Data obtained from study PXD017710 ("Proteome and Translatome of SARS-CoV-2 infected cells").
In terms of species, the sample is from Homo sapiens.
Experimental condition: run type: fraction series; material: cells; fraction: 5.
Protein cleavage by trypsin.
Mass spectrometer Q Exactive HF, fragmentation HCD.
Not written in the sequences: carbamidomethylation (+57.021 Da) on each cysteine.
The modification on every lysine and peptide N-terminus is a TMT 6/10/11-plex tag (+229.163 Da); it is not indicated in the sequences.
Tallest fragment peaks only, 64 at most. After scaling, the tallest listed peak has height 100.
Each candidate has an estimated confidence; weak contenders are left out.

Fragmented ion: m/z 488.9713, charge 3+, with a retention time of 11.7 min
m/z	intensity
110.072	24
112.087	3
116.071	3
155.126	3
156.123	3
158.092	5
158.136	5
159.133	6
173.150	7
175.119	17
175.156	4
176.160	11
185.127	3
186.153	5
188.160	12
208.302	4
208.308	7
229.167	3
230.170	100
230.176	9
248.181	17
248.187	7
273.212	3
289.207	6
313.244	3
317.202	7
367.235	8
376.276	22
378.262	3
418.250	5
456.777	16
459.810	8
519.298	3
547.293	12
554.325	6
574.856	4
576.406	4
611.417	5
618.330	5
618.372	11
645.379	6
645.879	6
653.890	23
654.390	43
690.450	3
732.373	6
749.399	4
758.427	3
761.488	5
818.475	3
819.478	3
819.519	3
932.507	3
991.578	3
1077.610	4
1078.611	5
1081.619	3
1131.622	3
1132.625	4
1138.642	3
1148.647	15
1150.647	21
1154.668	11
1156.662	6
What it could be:
1. STEANKK (90%)
Modified residues: only the fixed ones; Chemical formula: C55[13C]12H116N13[15N]3O19; Calculated mass: 1463.8916 Da; Precursor error: +0.3 ppm; Intensity explained: 31%; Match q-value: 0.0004; Source protein: Golgin subfamily B member 1 (GOLGB1, Q14789); Position in protein: 1652-1658; Residues whose order the peaks leave open: none
Annotation:
230.170: cleaved tag
376.276: y1
547.293: b3
459.810: y4²⁺
317.202: b1
289.207: a1
732.373: b5
418.250: b2
618.330: b4
574.856: y6²⁺
519.298: a3